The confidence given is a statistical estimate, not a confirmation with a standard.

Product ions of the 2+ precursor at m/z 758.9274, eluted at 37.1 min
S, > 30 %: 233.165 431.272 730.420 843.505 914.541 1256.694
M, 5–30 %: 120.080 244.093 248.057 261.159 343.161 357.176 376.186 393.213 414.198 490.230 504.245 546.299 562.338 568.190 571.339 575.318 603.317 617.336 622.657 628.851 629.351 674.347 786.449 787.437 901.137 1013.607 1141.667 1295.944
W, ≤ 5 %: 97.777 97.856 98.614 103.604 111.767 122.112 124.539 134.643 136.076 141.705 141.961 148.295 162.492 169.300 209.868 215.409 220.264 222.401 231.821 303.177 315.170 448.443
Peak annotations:
120.080 → Imm-F
233.165 → a2
244.093 → internal-DQ
261.159 → b2
343.161 → internal-DQV
357.176 → internal-IDQ
376.186 → b3
414.198 → internal-DQVA
431.272 → y3
504.245 → b4
546.299 → y4
562.338 → y10-H2O++
571.339 → y10++
575.318 → a5
603.317 → b5
617.336 → y5
628.851 → y11++
629.351 → y11++ isotope
674.347 → b6
730.420 → y6
787.437 → b7
843.505 → y7
914.541 → y8
1013.607 → y9
1141.667 → y10
1256.694 → y11
Sequence: FIDQVAIIADQRK - 0.99
Formula: C68H113N19O20
Monoisotopic mass: 1515.8409 Da
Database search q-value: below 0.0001
Order not shown by the fragments: F1-I2, Q11-K13

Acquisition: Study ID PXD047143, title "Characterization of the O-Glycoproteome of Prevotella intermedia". Sample: Prevotella intermedia ATCC 25611 = DSM 20706. Experimental condition: strain: ATCC 25611. Protein digestion was performed with trypsin. Instrument | Orbitrap Fusion Lumos.